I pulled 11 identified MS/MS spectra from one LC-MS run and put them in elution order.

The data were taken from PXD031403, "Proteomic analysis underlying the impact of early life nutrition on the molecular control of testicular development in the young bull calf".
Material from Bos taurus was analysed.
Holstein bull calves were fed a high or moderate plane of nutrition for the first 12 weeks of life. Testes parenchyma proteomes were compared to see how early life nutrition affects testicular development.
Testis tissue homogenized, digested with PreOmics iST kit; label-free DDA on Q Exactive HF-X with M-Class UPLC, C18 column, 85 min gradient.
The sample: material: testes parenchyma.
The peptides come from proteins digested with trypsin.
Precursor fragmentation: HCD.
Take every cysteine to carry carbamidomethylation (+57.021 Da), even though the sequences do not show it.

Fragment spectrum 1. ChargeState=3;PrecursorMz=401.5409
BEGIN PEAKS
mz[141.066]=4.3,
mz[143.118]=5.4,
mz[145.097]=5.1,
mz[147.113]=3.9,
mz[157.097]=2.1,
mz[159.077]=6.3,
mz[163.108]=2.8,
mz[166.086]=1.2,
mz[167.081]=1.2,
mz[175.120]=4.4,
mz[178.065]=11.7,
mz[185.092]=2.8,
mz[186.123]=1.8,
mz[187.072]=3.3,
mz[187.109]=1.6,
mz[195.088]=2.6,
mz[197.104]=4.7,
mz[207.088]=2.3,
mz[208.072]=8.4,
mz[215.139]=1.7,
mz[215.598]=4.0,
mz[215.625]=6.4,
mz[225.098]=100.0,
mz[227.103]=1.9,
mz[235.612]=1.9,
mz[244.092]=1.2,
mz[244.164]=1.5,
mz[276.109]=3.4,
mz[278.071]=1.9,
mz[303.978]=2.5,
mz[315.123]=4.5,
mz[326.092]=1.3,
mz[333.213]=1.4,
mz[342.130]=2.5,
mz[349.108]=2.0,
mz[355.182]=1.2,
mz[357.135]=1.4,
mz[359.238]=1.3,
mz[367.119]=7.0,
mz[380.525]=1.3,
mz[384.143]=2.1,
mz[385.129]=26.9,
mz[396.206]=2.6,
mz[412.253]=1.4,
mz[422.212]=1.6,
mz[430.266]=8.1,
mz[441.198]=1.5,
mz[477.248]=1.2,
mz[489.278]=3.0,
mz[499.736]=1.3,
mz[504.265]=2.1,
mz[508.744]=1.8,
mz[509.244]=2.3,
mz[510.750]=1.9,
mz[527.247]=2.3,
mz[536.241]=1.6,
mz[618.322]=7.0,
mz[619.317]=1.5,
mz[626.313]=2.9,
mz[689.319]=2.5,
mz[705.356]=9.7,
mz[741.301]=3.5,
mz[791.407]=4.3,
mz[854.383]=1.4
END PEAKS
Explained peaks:
430.266 → y4
791.407 → y7
147.113 → y1
626.313 → b6
396.206 → y7^2
527.247 → b5
509.244 → y9^2
186.123 → b2
333.213 → y3
412.253 → y4-H2O
477.248 → y9-CH4SO^2
Sequence: GKPEDVM(+15.99)PSVK (90%)
Matched intensity: 10%
Measured neutral mass: 1201.601 Da

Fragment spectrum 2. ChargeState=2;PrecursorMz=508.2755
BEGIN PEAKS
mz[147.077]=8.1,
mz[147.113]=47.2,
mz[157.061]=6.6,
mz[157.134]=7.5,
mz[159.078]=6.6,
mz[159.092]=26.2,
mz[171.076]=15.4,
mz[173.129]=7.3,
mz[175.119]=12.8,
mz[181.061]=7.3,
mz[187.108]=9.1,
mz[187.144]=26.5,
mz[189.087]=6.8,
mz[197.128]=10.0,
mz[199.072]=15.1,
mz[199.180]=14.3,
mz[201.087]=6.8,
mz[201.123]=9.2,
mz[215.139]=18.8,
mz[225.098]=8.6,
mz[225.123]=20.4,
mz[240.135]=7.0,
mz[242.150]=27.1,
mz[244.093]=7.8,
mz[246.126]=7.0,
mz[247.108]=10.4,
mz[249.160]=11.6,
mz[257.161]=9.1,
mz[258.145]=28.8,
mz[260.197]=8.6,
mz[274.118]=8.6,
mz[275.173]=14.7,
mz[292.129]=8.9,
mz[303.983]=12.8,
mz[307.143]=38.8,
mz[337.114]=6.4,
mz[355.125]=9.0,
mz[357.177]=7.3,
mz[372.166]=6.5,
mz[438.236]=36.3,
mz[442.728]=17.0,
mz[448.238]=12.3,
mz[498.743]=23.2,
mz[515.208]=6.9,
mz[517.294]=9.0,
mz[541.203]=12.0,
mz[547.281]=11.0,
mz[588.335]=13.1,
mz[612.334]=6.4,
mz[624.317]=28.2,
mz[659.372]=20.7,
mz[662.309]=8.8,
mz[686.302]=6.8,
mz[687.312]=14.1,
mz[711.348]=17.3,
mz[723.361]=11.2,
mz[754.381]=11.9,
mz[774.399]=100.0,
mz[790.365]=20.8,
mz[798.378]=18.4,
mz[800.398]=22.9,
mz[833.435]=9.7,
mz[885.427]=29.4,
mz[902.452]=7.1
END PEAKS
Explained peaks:
774.399 → y7
147.113 → y1
885.427 → y8-NH3
242.150 → b2
659.372 → y6
225.123 → b2-NH3
442.728 → y8-H2O^2
588.335 → y5
517.294 → y4
260.197 → y2
357.177 → b3
902.452 → y8
Sequence: LQDAAEQLK (99%)
Matched intensity: 31%
Measured neutral mass: 1014.536 Da

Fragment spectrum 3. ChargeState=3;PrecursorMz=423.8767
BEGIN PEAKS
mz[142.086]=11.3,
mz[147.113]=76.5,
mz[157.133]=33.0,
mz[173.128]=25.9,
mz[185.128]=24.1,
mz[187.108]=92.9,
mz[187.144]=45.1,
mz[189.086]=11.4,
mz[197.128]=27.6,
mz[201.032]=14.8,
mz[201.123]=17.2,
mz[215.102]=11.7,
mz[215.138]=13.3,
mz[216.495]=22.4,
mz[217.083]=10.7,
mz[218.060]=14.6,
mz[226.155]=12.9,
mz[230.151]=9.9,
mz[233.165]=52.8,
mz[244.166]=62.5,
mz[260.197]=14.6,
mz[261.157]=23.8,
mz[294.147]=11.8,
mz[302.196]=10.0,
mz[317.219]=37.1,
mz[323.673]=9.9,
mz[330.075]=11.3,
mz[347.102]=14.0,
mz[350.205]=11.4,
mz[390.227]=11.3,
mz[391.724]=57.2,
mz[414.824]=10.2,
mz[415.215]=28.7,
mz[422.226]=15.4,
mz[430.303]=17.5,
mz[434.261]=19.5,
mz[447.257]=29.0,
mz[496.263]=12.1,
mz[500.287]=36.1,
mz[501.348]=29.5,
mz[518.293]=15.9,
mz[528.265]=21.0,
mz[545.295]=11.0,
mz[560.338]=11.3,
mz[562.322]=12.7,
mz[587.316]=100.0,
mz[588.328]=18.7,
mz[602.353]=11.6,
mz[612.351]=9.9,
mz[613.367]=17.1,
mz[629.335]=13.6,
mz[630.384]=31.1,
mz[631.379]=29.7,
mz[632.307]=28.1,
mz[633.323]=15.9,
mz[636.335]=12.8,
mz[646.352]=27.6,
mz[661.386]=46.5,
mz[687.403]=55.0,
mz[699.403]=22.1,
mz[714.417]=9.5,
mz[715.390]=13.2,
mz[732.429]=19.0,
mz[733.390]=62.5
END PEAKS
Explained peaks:
187.108 → a2
147.113 → y1
415.215 → b8-H2O^2
528.265 → y9^2
422.226 → y7^2
496.263 → y9-CH4SO^2
294.147 → y2
215.102 → b2
390.227 → y7-CH4SO^2
230.151 → y2-CH4SO
Sequence: DVPDHAVLEM(+15.99)K (90%)
Matched intensity: 18%
Measured neutral mass: 1268.608 Da
Looks chimeric with: LATISVNK, 2+, precursor 423.26. Ions: b2 185.128, y2 261.157, y4 447.257, y5 560.338, y6 661.386, b7 699.403, y7 732.429

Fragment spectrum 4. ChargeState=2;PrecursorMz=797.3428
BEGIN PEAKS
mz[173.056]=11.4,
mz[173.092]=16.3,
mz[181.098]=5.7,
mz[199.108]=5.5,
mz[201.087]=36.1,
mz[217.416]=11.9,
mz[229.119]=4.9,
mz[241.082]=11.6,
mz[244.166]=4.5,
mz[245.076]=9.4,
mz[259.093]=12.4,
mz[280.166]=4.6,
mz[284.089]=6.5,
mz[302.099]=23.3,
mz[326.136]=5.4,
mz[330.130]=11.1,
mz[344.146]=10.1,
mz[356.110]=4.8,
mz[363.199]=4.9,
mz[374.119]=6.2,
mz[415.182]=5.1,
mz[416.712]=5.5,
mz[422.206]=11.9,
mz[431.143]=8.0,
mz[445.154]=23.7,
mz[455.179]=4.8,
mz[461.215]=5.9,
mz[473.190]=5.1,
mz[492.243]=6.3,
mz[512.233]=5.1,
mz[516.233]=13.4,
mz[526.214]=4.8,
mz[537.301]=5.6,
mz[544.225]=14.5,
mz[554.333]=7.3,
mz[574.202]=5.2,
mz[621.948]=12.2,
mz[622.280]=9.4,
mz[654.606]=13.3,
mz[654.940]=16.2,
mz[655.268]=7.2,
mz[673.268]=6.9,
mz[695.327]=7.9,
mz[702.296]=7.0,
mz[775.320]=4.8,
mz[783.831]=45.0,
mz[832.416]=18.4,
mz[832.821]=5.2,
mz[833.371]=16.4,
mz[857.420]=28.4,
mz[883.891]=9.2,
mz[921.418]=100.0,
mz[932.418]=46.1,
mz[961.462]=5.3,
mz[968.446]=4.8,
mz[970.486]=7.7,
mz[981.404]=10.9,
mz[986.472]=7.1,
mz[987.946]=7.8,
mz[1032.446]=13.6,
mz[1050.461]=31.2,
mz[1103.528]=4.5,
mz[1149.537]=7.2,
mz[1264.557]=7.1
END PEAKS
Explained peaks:
921.418 → y7
201.087 → b2
1050.461 → y8
857.420 → y7-CH4SO
445.154 → b4
173.092 → a2
544.225 → b5
1032.446 → y8-H2O
516.233 → a5
422.206 → y3
330.130 → b3
344.146 → internal EDV
695.327 → y5
1149.537 → y9
1264.557 → y10
673.268 → b6
374.119 → internal EED
461.215 → y7^2
326.136 → internal EDV-H2O
473.190 → internal EEDV
526.214 → b5-H2O
356.110 → internal EED-H2O
Sequence: AEEDVEPECIM(+15.99)QK (99%)
Matched intensity: 46%
Measured neutral mass: 1592.671 Da

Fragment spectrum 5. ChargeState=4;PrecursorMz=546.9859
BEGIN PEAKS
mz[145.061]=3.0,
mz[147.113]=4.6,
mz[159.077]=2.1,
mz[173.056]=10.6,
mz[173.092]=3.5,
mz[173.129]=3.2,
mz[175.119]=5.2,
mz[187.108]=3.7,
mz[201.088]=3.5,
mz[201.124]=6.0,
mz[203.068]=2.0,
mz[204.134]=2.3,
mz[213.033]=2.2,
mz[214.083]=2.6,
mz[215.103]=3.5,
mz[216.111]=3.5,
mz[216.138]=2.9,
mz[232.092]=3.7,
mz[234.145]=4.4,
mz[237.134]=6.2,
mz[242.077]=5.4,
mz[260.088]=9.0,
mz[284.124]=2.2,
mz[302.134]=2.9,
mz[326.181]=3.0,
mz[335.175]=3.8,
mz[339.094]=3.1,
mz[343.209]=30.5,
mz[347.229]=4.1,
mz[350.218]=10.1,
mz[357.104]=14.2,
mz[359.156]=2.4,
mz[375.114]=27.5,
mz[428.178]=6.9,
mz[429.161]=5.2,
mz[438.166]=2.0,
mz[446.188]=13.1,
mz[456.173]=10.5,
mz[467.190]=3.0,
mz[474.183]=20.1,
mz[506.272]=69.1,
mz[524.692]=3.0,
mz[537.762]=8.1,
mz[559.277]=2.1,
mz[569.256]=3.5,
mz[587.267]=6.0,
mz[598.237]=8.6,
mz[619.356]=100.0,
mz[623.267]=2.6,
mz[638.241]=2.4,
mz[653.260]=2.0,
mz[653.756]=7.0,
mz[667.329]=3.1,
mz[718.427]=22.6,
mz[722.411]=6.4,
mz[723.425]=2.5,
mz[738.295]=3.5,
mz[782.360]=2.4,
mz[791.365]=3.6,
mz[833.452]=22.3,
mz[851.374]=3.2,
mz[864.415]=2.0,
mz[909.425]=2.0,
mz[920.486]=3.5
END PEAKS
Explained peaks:
350.218 → b3
598.237 → y10^2
653.756 → y11-NH3^2
237.134 → b2
147.113 → y1
791.365 → b7
173.092 → y3-H2O^2
467.190 → y8^2
638.241 → y5
653.260 → y11-H2O^2
Sequence: VHIPNDDAQFDASHCDSEK (90%)
Matched intensity: 9%
Measured neutral mass: 2183.914 Da
Looks chimeric with: DGSDVIYPAR, 2+, precursor 546.77. Ions: b2 173.056, y1 175.119, b3 260.088, y3 343.209, b4 375.114, b5 474.183, y4 506.272, b6 587.267, y5 619.356, y6 718.427, y7 833.452, y8 920.486

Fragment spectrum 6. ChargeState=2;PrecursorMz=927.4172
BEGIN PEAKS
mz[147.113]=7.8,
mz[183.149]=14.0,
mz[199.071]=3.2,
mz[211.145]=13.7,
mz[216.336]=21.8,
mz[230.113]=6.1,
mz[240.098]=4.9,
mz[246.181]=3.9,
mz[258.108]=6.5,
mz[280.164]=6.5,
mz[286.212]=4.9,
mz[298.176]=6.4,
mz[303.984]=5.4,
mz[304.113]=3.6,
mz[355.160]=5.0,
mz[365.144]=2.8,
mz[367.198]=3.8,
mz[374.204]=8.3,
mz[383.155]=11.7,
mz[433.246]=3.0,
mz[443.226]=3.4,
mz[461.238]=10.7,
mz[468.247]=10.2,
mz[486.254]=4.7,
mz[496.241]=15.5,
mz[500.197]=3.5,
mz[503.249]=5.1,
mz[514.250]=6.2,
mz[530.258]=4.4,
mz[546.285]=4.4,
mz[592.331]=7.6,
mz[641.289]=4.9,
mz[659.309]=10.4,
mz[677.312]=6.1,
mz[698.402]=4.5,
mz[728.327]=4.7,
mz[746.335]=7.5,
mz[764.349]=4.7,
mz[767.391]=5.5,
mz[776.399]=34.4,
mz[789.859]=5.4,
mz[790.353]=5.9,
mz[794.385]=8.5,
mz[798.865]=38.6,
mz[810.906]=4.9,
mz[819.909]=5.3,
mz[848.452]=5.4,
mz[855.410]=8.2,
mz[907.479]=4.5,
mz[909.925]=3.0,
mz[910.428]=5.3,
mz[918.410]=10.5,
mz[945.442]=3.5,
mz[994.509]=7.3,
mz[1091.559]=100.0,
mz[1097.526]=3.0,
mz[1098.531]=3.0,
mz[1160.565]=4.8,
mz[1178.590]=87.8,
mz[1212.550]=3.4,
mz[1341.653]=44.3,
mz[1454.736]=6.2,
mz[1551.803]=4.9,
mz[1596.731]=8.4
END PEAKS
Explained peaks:
798.865 → y15^2
918.410 → parent-H2O^2
1596.731 → y15
855.410 → y8
147.113 → y1
258.108 → b2
230.113 → a2
790.353 → y15-NH3^2
789.859 → y15-H2O^2
355.160 → b3
240.098 → b2-H2O
246.181 → y2
1212.550 → y11
1098.531 → y10+i
1097.526 → y10
Sequence: QEPGTEDEICSFSGAVK (90%)
Matched intensity: 18%
Measured neutral mass: 1852.820 Da
Looks chimeric with: ESSPLYSPSLSDSTSAVK, 2+, precursor 927.95. Ions: b3 304.113, b5 514.250, y6 592.331, b6 677.312, b7 764.349, y8 794.385, y9 907.479, y10 994.509, y11 1091.559, y12 1178.590, y13 1341.653, y14 1454.736

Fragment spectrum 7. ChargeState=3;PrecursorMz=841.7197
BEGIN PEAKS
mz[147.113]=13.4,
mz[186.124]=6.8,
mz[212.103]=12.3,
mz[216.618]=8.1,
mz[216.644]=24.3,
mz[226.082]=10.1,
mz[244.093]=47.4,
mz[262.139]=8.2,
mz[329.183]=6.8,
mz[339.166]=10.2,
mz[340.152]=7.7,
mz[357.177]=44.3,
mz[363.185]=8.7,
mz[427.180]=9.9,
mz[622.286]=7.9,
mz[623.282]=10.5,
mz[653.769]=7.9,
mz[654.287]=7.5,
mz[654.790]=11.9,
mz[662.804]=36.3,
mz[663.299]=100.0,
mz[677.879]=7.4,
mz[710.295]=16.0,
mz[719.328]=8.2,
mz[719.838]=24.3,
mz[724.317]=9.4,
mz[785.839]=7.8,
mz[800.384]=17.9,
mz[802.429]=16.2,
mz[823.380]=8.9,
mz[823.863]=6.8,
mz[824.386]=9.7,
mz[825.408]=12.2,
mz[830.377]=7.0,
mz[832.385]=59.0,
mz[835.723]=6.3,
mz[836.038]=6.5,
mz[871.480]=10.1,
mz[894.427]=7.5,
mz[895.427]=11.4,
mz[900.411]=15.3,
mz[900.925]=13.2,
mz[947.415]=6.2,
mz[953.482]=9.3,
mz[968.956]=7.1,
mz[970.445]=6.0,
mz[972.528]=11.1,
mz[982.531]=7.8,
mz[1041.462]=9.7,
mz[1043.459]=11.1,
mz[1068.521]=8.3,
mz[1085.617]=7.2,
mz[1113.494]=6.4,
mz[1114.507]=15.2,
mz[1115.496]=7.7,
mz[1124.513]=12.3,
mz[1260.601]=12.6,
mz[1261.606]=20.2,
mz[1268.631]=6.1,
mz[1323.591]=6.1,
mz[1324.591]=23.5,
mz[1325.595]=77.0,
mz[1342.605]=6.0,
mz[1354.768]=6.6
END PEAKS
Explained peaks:
900.411 → y15^2
1114.507 → b19-H2O^2
147.113 → y1
1124.513 → y19^2
724.317 → b6
953.482 → y7
1068.521 → y8
719.328 → b13-H2O^2
785.839 → b14^2
1115.496 → y19-H2O^2
968.956 → y16^2
836.038 → parent-NH3^3
835.723 → parent-H2O^3
1268.631 → y10
Sequence: FQSSHHPSDMTSLDQYVERMK (90%)
Matched intensity: 14%
Measured neutral mass: 2522.137 Da

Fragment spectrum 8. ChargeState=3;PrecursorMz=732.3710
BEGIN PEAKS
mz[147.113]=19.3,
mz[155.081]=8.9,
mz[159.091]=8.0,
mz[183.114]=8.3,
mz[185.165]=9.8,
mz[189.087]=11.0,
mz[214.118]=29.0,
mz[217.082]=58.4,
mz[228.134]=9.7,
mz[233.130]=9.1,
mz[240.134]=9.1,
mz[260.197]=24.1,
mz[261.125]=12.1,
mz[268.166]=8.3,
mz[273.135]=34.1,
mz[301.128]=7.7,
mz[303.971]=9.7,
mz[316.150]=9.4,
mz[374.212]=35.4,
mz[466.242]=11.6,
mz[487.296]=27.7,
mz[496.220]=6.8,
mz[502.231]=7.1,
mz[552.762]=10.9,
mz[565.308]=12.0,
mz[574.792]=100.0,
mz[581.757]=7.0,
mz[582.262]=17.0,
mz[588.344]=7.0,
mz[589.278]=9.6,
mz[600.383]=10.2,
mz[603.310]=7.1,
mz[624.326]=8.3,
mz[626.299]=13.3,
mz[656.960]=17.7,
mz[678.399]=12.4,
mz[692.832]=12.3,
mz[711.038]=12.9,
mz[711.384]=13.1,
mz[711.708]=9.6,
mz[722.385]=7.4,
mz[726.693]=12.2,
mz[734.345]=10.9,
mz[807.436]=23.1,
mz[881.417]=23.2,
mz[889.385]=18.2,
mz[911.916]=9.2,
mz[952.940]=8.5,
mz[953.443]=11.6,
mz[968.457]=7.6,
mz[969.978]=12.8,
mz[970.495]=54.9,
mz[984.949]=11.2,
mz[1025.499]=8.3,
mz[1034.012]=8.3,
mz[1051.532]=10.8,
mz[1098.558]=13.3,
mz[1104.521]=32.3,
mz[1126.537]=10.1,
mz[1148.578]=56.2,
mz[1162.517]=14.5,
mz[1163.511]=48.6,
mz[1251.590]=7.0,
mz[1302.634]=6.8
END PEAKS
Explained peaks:
1163.511 → b10-NH3
260.197 → y2
147.113 → y1
582.262 → b10-NH3^2
1162.517 → b10-H2O
711.038 → parent-CH4SO^3
969.978 → y16^2
726.693 → parent-NH3^3
565.308 → y9^2
911.916 → b15^2
240.134 → b2-NH3
1034.012 → y17^2
1025.499 → y17-NH3^2
968.457 → b16^2
581.757 → b10-H2O^2
Sequence: KQEAAIM(+15.99)DYNRDIEEILK (90%)
Matched intensity: 21%
Measured neutral mass: 2194.091 Da

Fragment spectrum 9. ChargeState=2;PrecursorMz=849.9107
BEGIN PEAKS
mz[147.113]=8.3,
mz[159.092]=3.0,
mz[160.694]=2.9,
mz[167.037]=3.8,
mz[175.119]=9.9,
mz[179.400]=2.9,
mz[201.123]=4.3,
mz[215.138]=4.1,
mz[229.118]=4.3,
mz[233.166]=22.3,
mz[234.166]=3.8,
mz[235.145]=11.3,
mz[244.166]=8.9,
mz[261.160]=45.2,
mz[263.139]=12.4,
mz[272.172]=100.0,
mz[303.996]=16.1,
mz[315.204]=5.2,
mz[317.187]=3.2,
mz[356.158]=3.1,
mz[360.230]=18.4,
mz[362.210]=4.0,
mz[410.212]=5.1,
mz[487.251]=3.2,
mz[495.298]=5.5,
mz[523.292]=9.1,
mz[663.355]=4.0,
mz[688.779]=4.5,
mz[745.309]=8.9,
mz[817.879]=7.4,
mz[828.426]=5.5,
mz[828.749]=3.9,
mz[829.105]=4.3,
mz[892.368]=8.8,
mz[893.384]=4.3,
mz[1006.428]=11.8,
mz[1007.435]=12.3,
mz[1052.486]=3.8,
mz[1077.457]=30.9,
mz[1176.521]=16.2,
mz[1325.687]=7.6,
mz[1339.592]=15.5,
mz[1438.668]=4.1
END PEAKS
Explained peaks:
272.172 → y2
261.160 → b2
1077.457 → y9
233.166 → a2
360.230 → b3
1176.521 → y10
1339.592 → y11
263.139 → internal VY
1007.435 → y8+i
1006.428 → y8
235.145 → internal VY-CO
175.119 → y1
523.292 → b4
745.309 → y6
892.368 → y7
495.298 → a4
1438.668 → y12
362.210 → internal VYV
Sequence: FLVYVANFDENDPR (99%)
Matched intensity: 73%
Measured neutral mass: 1697.807 Da

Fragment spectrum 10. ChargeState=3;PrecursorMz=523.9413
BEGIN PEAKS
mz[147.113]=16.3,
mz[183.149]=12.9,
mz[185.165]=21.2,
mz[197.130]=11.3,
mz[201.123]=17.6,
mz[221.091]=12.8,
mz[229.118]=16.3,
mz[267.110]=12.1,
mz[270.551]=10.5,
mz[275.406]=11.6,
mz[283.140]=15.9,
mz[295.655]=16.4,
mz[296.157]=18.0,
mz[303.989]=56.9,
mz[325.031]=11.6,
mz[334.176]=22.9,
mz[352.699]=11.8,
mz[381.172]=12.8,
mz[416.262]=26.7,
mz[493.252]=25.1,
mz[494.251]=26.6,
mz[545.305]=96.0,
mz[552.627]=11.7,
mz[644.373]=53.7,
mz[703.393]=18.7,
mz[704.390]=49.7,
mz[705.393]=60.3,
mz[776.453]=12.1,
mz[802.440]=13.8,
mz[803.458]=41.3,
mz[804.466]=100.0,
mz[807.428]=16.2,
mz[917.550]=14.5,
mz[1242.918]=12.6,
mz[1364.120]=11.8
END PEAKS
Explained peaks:
545.305 → y4
644.373 → y5
416.262 → y3
334.176 → b3
283.140 → internal PAN
221.091 → b2
Sequence: YGLFPANYVELRQ (95%)
Matched intensity: 25%
Measured neutral mass: 1568.802 Da

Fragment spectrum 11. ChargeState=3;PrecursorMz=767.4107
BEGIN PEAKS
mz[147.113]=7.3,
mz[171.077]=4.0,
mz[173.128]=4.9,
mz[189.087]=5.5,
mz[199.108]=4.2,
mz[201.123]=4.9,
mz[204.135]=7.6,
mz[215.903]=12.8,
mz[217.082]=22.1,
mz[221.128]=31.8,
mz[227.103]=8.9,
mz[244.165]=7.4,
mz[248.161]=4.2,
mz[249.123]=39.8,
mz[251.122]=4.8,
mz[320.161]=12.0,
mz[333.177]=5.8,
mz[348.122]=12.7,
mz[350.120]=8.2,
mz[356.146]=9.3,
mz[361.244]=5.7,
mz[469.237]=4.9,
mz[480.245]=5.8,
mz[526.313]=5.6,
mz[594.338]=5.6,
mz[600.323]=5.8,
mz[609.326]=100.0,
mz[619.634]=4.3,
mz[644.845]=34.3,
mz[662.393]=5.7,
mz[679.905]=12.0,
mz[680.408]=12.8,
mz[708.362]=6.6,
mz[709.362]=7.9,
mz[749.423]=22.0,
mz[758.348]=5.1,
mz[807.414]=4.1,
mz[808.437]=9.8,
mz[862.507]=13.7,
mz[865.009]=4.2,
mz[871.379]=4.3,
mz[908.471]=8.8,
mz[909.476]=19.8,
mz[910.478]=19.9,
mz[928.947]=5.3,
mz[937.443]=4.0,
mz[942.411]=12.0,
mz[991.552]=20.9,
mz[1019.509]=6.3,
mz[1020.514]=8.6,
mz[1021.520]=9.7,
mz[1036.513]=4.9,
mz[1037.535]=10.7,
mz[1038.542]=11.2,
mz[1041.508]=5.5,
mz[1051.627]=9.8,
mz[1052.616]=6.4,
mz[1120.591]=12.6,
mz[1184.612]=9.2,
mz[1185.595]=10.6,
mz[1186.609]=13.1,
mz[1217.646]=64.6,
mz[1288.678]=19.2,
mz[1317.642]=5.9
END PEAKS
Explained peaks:
680.408 → y12^2+i
679.905 → y12^2
942.411 → b10
1051.627 → y9
244.165 → y2
147.113 → y1
526.313 → y9^2
871.379 → b9
865.009 → y16^2
Sequence: DPSSGQEVAAPPLPQLQVLEPK (90%)
Matched intensity: 9%
Measured neutral mass: 2299.210 Da
Looks chimeric with: TDMFQTVDLFEGK, 2+, precursor 765.86. Ions: y2 204.135, b2 217.082, y3 333.177, b3 348.122, y4 480.245, y6 708.362, y8 908.471